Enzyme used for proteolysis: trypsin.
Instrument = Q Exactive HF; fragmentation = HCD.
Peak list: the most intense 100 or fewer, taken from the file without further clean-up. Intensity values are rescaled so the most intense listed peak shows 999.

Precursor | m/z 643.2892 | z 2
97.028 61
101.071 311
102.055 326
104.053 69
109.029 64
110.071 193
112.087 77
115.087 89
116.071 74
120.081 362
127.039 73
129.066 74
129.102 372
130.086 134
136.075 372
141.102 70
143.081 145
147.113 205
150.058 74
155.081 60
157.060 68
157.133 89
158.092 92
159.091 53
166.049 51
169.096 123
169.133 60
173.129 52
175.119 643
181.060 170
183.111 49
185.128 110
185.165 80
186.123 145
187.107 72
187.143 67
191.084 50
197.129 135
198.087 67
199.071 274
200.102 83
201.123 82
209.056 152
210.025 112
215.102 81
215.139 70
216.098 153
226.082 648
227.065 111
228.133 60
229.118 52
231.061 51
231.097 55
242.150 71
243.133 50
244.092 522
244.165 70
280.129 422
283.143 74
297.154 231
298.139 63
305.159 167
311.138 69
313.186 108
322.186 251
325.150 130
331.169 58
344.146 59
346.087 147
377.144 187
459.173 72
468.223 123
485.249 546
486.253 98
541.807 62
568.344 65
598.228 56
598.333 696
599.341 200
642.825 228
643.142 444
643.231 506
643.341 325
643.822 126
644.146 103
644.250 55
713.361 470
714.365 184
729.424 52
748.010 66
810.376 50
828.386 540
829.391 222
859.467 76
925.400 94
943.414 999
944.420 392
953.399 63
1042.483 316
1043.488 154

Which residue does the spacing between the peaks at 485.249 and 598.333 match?
Measured gap 113.084 versus residue mass 113.084: a match to leucine or isoleucine (L/I).

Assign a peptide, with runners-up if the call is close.
1. ENVDDDIYFR (99%)

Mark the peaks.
{"175.119": "y1", "322.186": "y2", "485.249": "y3", "598.333": "y4", "713.361": "y5", "828.386": "y6", "943.414": "y7", "1042.483": "y8", "244.092": "b2", "158.092": "y1-17", "305.159": "y2-17", "468.223": "y3-17", "810.376": "y6-18", "925.400": "y7-18", "226.082": "b2-18", "227.065": "b2-17", "325.150": "b3-18", "102.055": "a1", "216.098": "a2", "187.107": "int(VD-28)", "201.123": "int(DI-28)", "215.102": "int(VD)", "229.118": "int(DI)", "231.061": "int(DD)", "283.143": "int(YF-28)", "311.138": "int(YF)", "344.146": "int(DDI)", "346.087": "int(DDD)", "459.173": "int(DDDI)", "112.087": "R-17 immonium", "120.081": "F immonium", "136.075": "Y immonium", "486.253": "y3 iso1", "599.341": "y4 iso1", "714.365": "y5 iso1", "829.391": "y6 iso1", "944.420": "y7 iso1", "1043.488": "y8 iso1"}

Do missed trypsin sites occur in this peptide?
No site was missed.